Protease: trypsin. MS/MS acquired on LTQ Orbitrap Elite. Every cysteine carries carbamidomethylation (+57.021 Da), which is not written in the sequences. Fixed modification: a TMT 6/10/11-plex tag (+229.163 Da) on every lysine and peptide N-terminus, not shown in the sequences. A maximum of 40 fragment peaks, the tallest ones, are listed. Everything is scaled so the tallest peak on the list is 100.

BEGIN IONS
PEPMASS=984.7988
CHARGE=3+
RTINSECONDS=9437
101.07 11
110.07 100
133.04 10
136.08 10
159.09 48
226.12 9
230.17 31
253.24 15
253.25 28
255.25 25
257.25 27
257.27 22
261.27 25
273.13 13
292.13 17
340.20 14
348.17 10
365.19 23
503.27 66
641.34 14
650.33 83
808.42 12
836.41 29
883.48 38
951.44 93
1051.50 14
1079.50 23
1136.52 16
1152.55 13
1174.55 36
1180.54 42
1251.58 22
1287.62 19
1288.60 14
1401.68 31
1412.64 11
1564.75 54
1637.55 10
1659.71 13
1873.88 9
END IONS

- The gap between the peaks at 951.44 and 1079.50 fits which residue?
  The separation is 128.06, consistent with glutamine (Q) at residue mass 128.06.

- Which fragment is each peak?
  110.07 -> immonium H, 951.44 -> b6, 650.33 -> b4, 503.27 -> b3, 1564.75 -> y12, 159.09 -> immonium W, 1180.54 -> b8, 883.48 -> y7, 1174.55 -> y9, 1401.68 -> y11, 230.17 -> intact tag, 836.41 -> b5, 1079.50 -> b7, 1251.58 -> b9, 292.13 -> y2, 1051.50 -> a7, 641.34 -> y5-NH3, 1152.55 -> a8, 808.42 -> a5, 101.07 -> immonium Q, 136.08 -> immonium Y, 133.04 -> immonium C(cam), 1873.88 -> y15, 226.12 -> internal PQ

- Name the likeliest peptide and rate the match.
  GTDFWDQTAHYNLCMPQRPICI - 99%

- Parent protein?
  Histone-binding protein RBBP4 (MGAL_10B012323, A0A8B6E9H1), residues 311 to 332.

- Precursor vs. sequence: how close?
  +0.9 ppm, based on a calculated m/z of 984.7979.